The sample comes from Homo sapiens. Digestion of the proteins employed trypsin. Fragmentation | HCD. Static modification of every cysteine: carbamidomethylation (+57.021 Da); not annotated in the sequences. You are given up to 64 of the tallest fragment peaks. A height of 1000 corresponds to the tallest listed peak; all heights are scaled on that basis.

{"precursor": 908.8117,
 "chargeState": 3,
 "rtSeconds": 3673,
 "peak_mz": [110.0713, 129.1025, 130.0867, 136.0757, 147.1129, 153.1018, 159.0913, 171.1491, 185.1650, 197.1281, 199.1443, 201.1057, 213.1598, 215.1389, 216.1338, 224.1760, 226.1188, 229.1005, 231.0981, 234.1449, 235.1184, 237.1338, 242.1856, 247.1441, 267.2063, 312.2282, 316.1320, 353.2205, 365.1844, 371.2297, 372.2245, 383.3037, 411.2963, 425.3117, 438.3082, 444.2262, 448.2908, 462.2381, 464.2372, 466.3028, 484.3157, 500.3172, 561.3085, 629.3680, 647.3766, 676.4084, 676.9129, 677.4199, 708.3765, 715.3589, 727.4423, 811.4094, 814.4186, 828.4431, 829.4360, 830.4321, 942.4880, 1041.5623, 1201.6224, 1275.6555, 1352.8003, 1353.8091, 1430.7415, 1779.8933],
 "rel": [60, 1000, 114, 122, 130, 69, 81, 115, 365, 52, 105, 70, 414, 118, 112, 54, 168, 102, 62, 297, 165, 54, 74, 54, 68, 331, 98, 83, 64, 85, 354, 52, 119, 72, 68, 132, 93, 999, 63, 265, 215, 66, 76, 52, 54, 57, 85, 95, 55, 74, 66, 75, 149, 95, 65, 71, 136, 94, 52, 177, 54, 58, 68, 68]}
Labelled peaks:
imm. H 110.0713
y1-H2O 129.1025
y1-NH3 130.0867
imm. Y 136.0757
y1 147.1129
imm. W 159.0913
a2 215.1389
y2-H2O 216.1338
y2 234.1449
internal PMS 316.1320
b3-H2O 353.2205
y3 365.1844
b3 371.2297
y4-H2O 444.2262
y4 462.2381
b4-H2O 466.3028
b4 484.3157
y5 561.3085
b5-H2O 629.3680
b5 647.3766
y6 708.3765
internal PHVAYF 715.3589
y11 1275.6555
Peptide: ELKIYWGTATTGKPHVAYFVPMSK (high)
PTMs: none
Error: -0.5 ppm
Matched intensity: 50%
Protein: Tyrosine--tRNA ligase, cytoplasmic (YARS1, P54577)
Location: 35-58
Residues whose order the peaks leave open: E1-K3, W6-K13, P14-Y18